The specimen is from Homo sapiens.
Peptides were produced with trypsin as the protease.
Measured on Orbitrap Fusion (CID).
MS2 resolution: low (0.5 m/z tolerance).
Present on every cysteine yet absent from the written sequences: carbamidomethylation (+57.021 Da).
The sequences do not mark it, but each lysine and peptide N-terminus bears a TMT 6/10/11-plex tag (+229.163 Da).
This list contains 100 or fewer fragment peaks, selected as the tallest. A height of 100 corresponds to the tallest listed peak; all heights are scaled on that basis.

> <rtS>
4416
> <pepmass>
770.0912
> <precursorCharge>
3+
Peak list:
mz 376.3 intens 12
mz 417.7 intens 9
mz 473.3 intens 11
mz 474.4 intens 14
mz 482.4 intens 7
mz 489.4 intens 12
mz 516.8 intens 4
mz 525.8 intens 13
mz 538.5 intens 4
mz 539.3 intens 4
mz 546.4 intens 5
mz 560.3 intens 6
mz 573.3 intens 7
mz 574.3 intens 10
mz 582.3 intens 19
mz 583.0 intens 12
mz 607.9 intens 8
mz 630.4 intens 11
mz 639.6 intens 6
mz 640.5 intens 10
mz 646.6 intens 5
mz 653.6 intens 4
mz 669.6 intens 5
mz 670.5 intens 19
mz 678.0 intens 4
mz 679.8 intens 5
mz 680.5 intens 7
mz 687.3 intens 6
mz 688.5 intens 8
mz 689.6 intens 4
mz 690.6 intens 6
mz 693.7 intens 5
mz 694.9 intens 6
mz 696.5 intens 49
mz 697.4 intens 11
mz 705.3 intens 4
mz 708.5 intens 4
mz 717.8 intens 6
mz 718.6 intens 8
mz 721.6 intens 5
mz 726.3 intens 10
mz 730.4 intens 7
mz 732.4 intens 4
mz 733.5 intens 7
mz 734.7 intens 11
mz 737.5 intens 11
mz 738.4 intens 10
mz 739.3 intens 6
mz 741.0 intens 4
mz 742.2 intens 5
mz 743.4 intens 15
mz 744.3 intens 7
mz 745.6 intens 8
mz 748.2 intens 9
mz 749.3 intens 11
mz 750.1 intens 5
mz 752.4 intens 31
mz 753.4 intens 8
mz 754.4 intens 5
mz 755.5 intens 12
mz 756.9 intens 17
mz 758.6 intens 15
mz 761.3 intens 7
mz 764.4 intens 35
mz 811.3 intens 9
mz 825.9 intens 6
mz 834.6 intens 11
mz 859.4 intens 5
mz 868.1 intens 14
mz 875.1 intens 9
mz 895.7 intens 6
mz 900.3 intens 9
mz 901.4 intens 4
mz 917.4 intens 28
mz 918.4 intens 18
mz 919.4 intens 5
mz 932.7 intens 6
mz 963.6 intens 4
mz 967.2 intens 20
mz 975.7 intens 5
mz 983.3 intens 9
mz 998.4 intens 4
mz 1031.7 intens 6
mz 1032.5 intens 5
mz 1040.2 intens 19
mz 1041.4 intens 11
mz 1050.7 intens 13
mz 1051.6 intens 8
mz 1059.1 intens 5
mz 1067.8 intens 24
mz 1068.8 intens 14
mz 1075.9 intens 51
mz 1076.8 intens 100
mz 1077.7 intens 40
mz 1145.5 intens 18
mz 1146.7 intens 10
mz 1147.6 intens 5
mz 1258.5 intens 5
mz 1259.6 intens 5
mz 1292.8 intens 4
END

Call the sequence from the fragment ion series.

The precursor's neutral mass is 2307.252 Da, given m/z 770.0912 and charge 3+.

The y-ion series, read from the C-terminus, with a start of 19.018 (water plus a proton):
y1 376.3: +357.3 = K(+229.16)
y2 733.5: +357.2 = K(+229.16)
y3 834.6: +101.1 = T
y4 963.6: +129.0 = E
y5 1050.7: +87.1 = S
y7 1292.8: +242.1 = a gap, perhaps E + L/I, or N + Q
Delta (MH+ - last y): 1015.5 = a stretch of undetermined residues

b ladder (N-terminus first), start = proton (1.007):
b 574.3: +573.3 = a stretch of undetermined residues
b 688.5: +114.2 = N
b 917.4: +228.9 = a gap, perhaps D + N, or Q + T
b 1145.5: +228.1 = a gap, perhaps D + L/I, or E + V, or M + P, or N + N
b 1258.5: +113.0 = L/I

The complement of y 1292.8 lies 99.1 from b 917.4: V
The complement of y 1292.8 lies 129.0 from b 1145.5: E

From these steps alone: <573.3>N<228.9>VELSETKK. Leu and Ile weigh the same, so both are written L.

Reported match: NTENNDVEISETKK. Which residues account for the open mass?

(+229.16)-NTE weighs 573.296, for the gap of 573.3.
ND weighs 229.070, for the gap of 228.9.
Peptide mass: 2307.253 Da (calculated).

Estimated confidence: 0.99
Interpreted peaks: 376.3 [y1], 546.4 [a3], 574.3 [b3], 688.5 [b4], 689.6 [b4 isotope], 696.5 [y8(2+)], 733.5 [y2], 764.4 [p-H2O(3+)], 811.3 [y10(2+)], 834.6 [y3], 868.1 [y11(2+)], 917.4 [b6], 918.4 [b6 isotope], 932.7 [y12(2+)], 963.6 [y4], 967.2 [b13(2+)], 983.3 [y13(2+)], 1050.7 [y5], 1051.6 [y5 isotope], 1145.5 [b8], 1146.7 [b8 isotope], 1258.5 [b9], 1259.6 [b9 isotope], 1292.8 [y7]